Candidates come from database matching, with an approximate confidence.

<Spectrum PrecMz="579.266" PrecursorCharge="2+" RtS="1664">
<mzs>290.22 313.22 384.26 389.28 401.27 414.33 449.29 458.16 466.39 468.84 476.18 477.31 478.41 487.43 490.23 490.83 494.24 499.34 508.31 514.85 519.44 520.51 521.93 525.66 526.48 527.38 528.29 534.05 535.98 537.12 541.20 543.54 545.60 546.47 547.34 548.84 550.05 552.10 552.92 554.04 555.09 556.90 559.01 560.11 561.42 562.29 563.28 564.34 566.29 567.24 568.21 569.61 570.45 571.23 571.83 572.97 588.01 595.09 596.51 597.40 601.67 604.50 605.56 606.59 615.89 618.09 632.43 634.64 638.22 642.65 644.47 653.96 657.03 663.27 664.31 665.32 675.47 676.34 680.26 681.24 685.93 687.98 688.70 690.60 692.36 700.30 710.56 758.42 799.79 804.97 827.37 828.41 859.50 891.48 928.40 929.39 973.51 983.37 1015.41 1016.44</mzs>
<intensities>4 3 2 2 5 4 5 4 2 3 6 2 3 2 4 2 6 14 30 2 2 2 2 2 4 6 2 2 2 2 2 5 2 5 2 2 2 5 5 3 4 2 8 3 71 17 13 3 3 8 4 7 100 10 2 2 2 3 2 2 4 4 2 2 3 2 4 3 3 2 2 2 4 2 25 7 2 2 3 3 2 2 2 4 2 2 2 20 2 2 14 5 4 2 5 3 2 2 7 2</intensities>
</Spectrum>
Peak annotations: 290.22 is y2 | 313.22 is b4-H2O | 389.28 is y3 | 476.18 is b5-H2O | 477.31 is b5-H2O M+1 | 494.24 is b5 | 499.34 is y8-H2O++ | 508.31 is y8++ | 563.28 is y4 | 564.34 is y4 M+1 | 570.45 is parent-H2O++ | 664.31 is y5 | 665.32 is y5 M+1 | 827.37 is y6 | 828.41 is y6 M+1 | 928.40 is y7 | 929.39 is y7 M+1 | 983.37 is b9 | 1015.41 is y8 | 1016.44 is y8 M+1
Possible identities:
  AASTYTC(+71.04)VDR	0.85
Modified residues: propionamide on C7; Theoretical neutral mass: 1156.5183 Da; Intensity explained: 43%; Backbone bonds with an ion: 8 of 9; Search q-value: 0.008

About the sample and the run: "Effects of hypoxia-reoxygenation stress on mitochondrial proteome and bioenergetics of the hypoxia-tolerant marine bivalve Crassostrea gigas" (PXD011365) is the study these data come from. Sample from Magallana gigas. Recorded for this sample: material: gill mitochondria; extract: phosphoprotein-enriched mitochondrial proteins. Proteins were subjected to digestion with trypsin. For these spectra the fragmentation method was CID. The fragment scans are low resolution (about ±0.5 m/z).